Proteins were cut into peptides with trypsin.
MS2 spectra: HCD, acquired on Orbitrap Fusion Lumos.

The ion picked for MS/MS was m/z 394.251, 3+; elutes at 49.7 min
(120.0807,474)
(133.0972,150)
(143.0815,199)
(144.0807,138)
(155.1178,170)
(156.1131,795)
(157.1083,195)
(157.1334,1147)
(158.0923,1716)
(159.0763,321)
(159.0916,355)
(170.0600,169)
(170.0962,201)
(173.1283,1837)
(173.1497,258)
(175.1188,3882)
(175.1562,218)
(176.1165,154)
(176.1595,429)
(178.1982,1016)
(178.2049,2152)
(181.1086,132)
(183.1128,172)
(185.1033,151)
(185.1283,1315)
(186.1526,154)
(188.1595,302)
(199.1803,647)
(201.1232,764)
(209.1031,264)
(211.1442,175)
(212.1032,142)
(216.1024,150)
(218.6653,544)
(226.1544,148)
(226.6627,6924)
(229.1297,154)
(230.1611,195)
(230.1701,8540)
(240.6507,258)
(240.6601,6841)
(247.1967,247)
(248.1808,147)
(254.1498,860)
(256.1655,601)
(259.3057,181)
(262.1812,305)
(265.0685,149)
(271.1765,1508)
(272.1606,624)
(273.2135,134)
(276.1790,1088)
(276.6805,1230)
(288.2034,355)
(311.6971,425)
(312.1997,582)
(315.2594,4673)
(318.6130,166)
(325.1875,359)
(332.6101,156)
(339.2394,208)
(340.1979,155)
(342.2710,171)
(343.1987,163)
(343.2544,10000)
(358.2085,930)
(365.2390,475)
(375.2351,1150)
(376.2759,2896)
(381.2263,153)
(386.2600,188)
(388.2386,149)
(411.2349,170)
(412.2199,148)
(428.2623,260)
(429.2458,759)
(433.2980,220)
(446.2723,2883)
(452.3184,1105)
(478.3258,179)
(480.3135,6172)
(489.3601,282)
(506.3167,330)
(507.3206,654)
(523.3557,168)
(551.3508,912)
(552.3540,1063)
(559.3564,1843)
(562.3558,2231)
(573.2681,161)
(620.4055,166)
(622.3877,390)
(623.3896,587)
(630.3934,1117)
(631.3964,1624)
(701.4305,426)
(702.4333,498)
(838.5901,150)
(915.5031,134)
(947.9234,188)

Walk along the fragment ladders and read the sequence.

The precursor's neutral mass is 1179.731 Da, given m/z 394.251 and charge 3+.

y series, read from the C-terminus, beginning at water plus a proton (19.018):
y1 175.1188: +156.1010 = R
y2 288.2034: +113.0846 = L/I
y3 375.2351: +87.0317 = S
y4 446.2723: +71.0372 = A
y5 559.3564: +113.0841 = L/I
y6 630.3934: +71.0370 = A
y7 701.4305: +71.0371 = A
How far from the last y ion to MH+? 479.31 = maybe H + L/I, after taking off the terminal +229.16; order not shown

b series | from N-terminus | start H+ (1.007):
b1 343.2544: +342.2471 = L/I with the terminal +229.16
b2 480.3135: +137.0591 = H
b3 551.3508: +71.0373 = A
b4 622.3877: +71.0369 = A

Match: (+229.16)-IHAALASLR, calculated mass 1179.729 Da. Telling L from I takes more than these masses.

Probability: 99%
Annotation: 143.0815: AA internal, 157.1083: y(1)-H2O, 157.1334: AL-CO internal, 158.0923: y(1)-NH3, 159.0763: AS internal, 173.1283: SL-CO internal, 175.1188: y(1), 181.1086: HA-CO internal, 183.1128: SL-H2O internal, 185.1283: AL internal, 201.1232: SL internal, 209.1031: HA internal, 230.1701: whole tag, 240.6601: b(2)++, 254.1498: LAS-H2O internal, 256.1655: AAL internal, 271.1765: y(2)-NH3, 272.1606: LAS internal, 276.1790: b(3)++, 288.2034: y(2), 311.6971: b(4)++, 315.2594: a(1), 343.1987: ALAS internal, 343.2544: b(1), 358.2085: y(3)-NH3, 375.2351: y(3), 411.2349: y(8)-NH3++, 428.2623: y(4)-H2O, 429.2458: y(4)-NH3, 446.2723: y(4), 452.3184: a(2), 480.3135: b(2), 523.3557: a(3), 551.3508: b(3), 559.3564: y(5), 622.3877: b(4), 630.3934: y(6), 701.4305: y(7)